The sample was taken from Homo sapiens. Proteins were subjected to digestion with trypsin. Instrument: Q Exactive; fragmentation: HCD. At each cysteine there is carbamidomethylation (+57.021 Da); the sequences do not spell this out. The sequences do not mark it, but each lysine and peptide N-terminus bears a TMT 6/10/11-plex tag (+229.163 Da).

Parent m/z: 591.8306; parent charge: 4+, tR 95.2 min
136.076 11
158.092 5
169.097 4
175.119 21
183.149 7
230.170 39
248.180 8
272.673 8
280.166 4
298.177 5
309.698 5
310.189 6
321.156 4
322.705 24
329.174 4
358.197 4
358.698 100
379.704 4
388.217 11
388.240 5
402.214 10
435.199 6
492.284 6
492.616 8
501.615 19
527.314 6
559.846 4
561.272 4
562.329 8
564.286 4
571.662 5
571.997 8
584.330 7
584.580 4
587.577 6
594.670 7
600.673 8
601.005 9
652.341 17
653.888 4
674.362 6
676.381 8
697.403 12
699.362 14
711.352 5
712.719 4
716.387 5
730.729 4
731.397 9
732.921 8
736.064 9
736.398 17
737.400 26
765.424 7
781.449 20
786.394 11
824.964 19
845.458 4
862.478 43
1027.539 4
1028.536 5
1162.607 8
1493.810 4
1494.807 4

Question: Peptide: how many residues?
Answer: It contains 18 residues.

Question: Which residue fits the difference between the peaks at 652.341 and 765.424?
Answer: Peak-to-peak difference 113.083; matches leucine or isoleucine (L/I), residue mass 113.084.

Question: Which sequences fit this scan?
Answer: TGRGDSPASSKPISINYR
Chance of being right: 99%
Lower-ranked matches: none found

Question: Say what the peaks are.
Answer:
136.08  imm Y
158.09  y1-17
169.10  int. PA
175.12  y1
230.17  tag ion
272.67  b3(2+)
280.17  int. PIS-18
298.18  int. PIS
321.16  y2-17
358.70  b5(2+)
388.24  b2
402.21  b6(2+)
435.20  y3-17
501.62  b11(3+)
527.31  b3-17
564.29  b10-18(2+)
571.66  b13(3+)
572.00  b13(3+) iso1
584.33  b4-17
587.58  prec-17(4+)
600.67  b14(3+)
601.01  b14(3+) iso1
652.34  y5
653.89  y9(2+)
676.38  b16(3+)
697.40  y10(2+)
699.36  b5-17
716.39  b5
730.73  b17(3+)
732.92  y11(2+)
765.42  y6
781.45  y12(2+)
786.39  b6-17
824.96  y13(2+)
845.46  y7-17
862.48  y7

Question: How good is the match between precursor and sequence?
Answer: Error -1.3 ppm vs. calculated m/z 591.8314.

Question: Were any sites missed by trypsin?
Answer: Missed sites: 1, after R3.

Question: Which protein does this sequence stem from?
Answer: Fibronectin (FN1, P02751), residues 1613 to 1630.